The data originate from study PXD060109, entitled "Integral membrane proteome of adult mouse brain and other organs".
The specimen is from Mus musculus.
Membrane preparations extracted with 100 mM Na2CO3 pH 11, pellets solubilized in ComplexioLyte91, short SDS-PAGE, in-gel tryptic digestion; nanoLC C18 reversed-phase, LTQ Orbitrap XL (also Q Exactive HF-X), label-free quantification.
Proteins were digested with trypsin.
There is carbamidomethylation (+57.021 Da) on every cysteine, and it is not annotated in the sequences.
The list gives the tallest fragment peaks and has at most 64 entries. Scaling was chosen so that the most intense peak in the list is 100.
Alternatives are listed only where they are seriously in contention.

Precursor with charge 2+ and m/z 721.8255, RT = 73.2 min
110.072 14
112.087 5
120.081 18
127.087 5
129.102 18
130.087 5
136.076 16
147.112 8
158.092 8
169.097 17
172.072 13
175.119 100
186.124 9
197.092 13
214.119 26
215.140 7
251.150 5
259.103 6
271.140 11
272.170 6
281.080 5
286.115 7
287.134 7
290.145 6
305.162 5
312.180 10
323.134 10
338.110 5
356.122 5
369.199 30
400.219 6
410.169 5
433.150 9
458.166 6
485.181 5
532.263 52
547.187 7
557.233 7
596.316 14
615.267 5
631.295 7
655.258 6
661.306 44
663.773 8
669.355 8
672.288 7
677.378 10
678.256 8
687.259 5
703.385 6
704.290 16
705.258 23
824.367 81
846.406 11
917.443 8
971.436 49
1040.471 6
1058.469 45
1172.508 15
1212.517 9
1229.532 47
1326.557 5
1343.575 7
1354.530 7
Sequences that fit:
  VNGNSFYEYGHR, 99%
Modified residues: none; Molecular formula: C64H87N19O20; Theoretical neutral mass: 1441.6375 Da; Precursor error: -0.7 ppm; Intensity explained: 69%; Protein: Galectin-4 (Lgals4, Q8K419); Residues: 116-127; Protein's organism: Mus musculus; Neutral mass: 1441.636 Da; Specificity: one end was not made by the enzyme
Labelled peaks:
110.072 14 H immonium
112.087 5 R-NH3 immonium
120.081 18 F immonium
127.087 5 unassigned
129.102 18 unassigned
130.087 5 unassigned
136.076 16 Y immonium
147.112 8 unassigned
158.092 8 y1-NH3
169.097 17 unassigned
172.072 13 internal NG
175.119 100 y1
186.124 9 a2
197.092 13 b2-NH3
214.119 26 b2
215.140 7 unassigned
251.150 5 unassigned
259.103 6 internal GNS
271.140 11 b3
272.170 6 unassigned
281.080 5 unassigned
286.115 7 internal NGN
287.134 7 unassigned
290.145 6 unassigned
305.162 5 unassigned
312.180 10 y2
323.134 10 unassigned
338.110 5 unassigned
356.122 5 unassigned
369.199 30 y3
400.219 6 unassigned
410.169 5 unassigned
433.150 9 unassigned
458.166 6 unassigned
485.181 5 unassigned
532.263 52 y4
547.187 7 unassigned
557.233 7 unassigned
596.316 14 unassigned
615.267 5 y10++
631.295 7 unassigned
655.258 6 unassigned
661.306 44 y5
663.773 8 y11-NH3++
669.355 8 unassigned
672.288 7 y11++
677.378 10 unassigned
678.256 8 unassigned
687.259 5 unassigned
703.385 6 unassigned
704.290 16 unassigned
705.258 23 unassigned
824.367 81 y6
846.406 11 unassigned
917.443 8 unassigned
971.436 49 y7
1040.471 6 unassigned
1058.469 45 y8
1172.508 15 y9
1212.517 9 y10-NH3
1229.532 47 y10
1326.557 5 y11-NH3
1343.575 7 y11
1354.530 7 unassigned